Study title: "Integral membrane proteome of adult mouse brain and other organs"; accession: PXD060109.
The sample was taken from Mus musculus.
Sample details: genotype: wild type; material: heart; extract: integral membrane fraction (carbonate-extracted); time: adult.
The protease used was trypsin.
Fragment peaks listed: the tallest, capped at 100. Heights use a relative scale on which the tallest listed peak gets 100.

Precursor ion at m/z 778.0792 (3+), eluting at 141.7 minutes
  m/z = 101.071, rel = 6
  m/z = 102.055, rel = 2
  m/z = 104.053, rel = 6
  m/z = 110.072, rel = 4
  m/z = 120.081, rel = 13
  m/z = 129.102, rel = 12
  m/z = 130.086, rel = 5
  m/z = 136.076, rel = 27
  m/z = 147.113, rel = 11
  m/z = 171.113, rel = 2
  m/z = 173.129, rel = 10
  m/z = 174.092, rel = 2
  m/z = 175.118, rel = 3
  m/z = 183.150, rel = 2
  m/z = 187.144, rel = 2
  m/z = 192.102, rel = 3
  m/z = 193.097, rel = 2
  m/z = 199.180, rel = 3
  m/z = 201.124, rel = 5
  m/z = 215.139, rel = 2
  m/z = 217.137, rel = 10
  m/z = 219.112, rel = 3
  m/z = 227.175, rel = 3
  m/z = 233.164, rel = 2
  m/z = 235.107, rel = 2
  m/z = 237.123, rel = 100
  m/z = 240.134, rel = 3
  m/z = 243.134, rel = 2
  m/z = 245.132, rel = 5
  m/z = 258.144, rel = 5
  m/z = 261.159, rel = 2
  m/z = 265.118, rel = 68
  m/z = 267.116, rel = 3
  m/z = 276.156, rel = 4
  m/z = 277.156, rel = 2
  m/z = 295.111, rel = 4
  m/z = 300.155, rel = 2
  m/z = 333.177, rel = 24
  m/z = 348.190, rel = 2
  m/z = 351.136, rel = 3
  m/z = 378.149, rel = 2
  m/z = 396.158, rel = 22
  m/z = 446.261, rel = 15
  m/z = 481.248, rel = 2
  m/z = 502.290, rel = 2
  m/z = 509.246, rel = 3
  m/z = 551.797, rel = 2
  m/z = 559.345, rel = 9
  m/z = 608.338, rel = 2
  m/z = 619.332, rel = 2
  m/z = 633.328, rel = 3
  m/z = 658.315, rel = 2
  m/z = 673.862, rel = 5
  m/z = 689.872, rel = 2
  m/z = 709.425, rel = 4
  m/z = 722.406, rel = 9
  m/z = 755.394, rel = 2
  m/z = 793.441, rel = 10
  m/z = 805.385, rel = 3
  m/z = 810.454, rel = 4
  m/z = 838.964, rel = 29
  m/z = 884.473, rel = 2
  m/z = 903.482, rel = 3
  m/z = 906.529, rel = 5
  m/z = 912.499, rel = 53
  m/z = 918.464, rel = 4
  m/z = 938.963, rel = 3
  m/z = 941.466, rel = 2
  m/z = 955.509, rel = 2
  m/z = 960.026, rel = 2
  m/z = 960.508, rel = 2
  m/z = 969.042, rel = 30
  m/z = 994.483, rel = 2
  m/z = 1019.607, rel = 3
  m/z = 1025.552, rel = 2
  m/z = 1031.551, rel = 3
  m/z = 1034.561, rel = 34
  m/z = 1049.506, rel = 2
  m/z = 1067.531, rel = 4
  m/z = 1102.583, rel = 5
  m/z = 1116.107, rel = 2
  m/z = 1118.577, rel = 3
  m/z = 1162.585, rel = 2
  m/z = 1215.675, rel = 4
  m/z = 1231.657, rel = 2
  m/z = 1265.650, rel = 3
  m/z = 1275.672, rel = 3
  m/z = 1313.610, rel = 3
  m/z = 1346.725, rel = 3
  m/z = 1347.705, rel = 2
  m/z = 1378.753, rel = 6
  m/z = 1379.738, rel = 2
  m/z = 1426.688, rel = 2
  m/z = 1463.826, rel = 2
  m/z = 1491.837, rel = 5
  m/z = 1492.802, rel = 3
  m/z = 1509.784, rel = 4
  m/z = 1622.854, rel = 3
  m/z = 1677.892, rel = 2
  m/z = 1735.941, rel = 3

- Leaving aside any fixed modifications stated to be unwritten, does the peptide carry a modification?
  No, none to report.

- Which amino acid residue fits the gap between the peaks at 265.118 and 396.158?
  Observed 131.040, residue mass 131.040, matched to methionine (M).

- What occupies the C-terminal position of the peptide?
  K (lysine).

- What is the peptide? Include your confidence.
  {"TYMLFGSDRLELLAYLLGEK": "99%"}

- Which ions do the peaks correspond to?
  147.113 y1 | 276.156 y2 | 333.177 y3 | 446.261 y4 | 559.345 y5 | 722.406 y6 | 793.441 y7 | 906.529 y8 | 1019.607 y9 | 709.425 y12++ | 810.454 y14++ | 838.964 y15++ | 912.499 y16++ | 969.042 y17++ | 1034.561 y18++ | 265.118 b2 | 396.158 b3 | 509.246 b4 | 1313.610 b11 | 129.102 y1-H2O | 130.086 y1-NH3 | 258.144 y2-H2O | 960.026 y17-H2O++ | 1025.552 y18-H2O++ | 378.149 b3-H2O | 237.123 a2 | 481.248 a4 | 171.113 int LG | 199.180 int LL-CO | 215.139 int LE-CO | 217.137 int ML-CO | 227.175 int LL | 233.164 int LF-CO | 235.107 int AY | 243.134 int LE | 245.132 int ML | 261.159 int LF | 267.116 int YM-CO | 277.156 int YL | 295.111 int YM | 300.155 int LGE | 348.190 int LAY | 102.055 immonium E | 104.053 immonium M | 120.081 immonium F | 136.076 immonium Y

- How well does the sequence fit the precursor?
  Calculation gives m/z 778.0801, hence an error of -1.2 ppm.

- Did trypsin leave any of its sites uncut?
  1; cleavage was missed after R9.